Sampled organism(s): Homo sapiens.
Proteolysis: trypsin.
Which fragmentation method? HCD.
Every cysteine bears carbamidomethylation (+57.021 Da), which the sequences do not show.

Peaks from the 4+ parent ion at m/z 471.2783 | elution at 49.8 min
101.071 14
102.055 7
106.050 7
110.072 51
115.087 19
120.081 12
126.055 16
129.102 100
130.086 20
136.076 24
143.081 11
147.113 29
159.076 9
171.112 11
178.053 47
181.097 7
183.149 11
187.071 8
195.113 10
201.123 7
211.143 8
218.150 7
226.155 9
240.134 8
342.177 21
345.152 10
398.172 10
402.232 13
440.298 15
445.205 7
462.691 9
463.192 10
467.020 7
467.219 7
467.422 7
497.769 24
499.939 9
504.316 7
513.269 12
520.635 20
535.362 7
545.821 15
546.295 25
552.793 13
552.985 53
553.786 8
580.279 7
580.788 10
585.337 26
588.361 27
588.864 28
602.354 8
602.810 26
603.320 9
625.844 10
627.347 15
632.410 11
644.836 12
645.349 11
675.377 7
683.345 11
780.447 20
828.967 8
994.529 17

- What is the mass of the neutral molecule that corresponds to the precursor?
  With 1.00728 as the proton mass, (m/z − 1.00728) × 4 = 1881.084 Da.

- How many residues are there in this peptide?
  Residue count: 18.

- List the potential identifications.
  {"KPPPLVKQPTLHGSPSAK": "firm"}

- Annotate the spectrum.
  y1 147.113
y2 218.150
y4 402.232
y7 683.345
y7^2 342.177
y10 994.529
y10^2 497.769
y12^2 625.844
y13^2 675.377
y15^2 780.447
y15^3 520.635
y16^2 828.967
y16^3 552.985
y17^3 585.337
b2 226.155
b6 632.410
y1-H2O 129.102
y1-NH3 130.086
y2-NH3 201.123
y11-H2O^2 552.793
precursor-NH3^4 467.020
int(SA) 159.076
int(PL-CO) 183.149
int(PP) 195.113
int(PL) 211.143
int(PPPLV) 504.316
int(PPLVK) 535.362
immonium Q 101.071
immonium H 110.072

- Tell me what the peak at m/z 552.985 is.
  For m/z 552.985, the assignment is y16^3: the last 16 residues (PPLVKQPTLHGSPSAK), charge 3+.

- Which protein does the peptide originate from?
  Protein piccolo (PCLO, Q9Y6V0), residues 702 to 719.

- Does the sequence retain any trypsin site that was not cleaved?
  No cut occurred after K7, so the count is 1.

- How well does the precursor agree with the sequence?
  The theoretical value, m/z 471.2782, yields a relative error of +0.3 ppm.